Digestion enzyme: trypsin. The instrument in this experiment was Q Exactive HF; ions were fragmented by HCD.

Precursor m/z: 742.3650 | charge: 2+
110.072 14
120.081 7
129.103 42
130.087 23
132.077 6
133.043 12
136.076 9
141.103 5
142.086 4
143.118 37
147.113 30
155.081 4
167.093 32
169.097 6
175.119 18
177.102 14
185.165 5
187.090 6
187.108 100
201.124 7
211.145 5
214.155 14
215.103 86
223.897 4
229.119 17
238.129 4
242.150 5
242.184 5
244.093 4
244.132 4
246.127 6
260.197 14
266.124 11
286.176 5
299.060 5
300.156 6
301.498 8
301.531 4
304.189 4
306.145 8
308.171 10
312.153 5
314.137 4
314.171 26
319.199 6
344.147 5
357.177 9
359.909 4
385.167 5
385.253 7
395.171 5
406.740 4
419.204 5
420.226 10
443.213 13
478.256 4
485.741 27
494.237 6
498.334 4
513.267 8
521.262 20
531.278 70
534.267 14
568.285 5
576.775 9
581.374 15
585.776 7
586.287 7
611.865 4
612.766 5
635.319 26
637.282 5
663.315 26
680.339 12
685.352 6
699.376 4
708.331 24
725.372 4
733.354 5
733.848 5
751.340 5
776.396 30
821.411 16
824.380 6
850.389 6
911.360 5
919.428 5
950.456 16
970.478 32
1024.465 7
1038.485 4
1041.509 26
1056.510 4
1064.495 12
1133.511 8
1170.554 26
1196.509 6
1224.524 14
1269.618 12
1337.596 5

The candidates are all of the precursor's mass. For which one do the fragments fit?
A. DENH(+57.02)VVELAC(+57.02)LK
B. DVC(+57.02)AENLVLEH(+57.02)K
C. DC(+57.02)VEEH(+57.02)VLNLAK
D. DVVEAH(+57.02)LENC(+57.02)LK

DVVEAH(+57.02)LENC(+57.02)LK, labeled D.

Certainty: fairly confident
Peak identities: 110.072 = H immonium; 129.103 = y1-H2O; 130.087 = y1-NH3; 133.043 = C(cam) immonium; 147.113 = y1; 187.108 = a2; 201.124 = internal VE-CO; 215.103 = b2; 229.119 = internal VE; 238.129 = internal AH(+57.02)-CO; 242.184 = y2-H2O; 244.093 = internal EN; 260.197 = y2; 266.124 = internal AH(+57.02); 286.176 = a3; 300.156 = internal VEA; 308.171 = internal H(+57.02)L; 314.171 = b3; 357.177 = internal LEN; 420.226 = y3; 443.213 = b4; 485.741 = y7++; 494.237 = internal VEAH(+57.02); 521.262 = y8++; 534.267 = y4; 576.775 = y9-H2O++; 585.776 = y9++; 612.766 = b10++; 635.319 = y10++; 663.315 = y5; 680.339 = a6; 708.331 = b6; 733.354 = parent-H2O++; 733.848 = parent-NH3++; 776.396 = y6; 821.411 = b7; 950.456 = b8; 970.478 = y7; 1041.509 = y8; 1064.495 = b9; 1170.554 = y9; 1224.524 = b10; 1269.618 = y10; 1337.596 = b11